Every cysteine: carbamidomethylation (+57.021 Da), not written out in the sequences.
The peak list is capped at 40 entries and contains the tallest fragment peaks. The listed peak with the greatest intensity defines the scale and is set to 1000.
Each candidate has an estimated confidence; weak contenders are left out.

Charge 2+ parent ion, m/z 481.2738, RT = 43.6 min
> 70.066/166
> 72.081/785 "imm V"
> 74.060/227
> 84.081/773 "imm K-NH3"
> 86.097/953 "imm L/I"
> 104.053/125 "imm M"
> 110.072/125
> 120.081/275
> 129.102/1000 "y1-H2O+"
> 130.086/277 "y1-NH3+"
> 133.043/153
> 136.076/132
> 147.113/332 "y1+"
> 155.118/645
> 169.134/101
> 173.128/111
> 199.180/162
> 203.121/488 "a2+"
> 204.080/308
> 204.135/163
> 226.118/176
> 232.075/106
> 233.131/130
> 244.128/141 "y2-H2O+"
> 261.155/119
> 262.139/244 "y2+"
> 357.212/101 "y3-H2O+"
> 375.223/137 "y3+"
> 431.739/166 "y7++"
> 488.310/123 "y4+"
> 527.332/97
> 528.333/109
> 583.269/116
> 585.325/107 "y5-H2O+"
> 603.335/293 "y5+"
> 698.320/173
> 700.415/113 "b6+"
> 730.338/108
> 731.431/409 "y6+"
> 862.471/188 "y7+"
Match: VMKDILDK - 99%
Chemical formula: C42H76N10O13S
Calculated monoisotopic mass: 960.5314 Da
Precursor mass error: +1.7 ppm
Intensity explained: 65%
Observed mass: 960.533 Da
Order not fixed by the main ion series: none

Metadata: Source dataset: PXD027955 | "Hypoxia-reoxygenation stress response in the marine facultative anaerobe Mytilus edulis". Sample: Mytilus edulis. Sample details: material: digestive gland mitochondria; extract: phosphoprotein enrichment; treatment: hypoxia-reoxygenation (10 min anoxia, 15 min reoxygenation). Protease: trypsin. Which instrument? Q Exactive.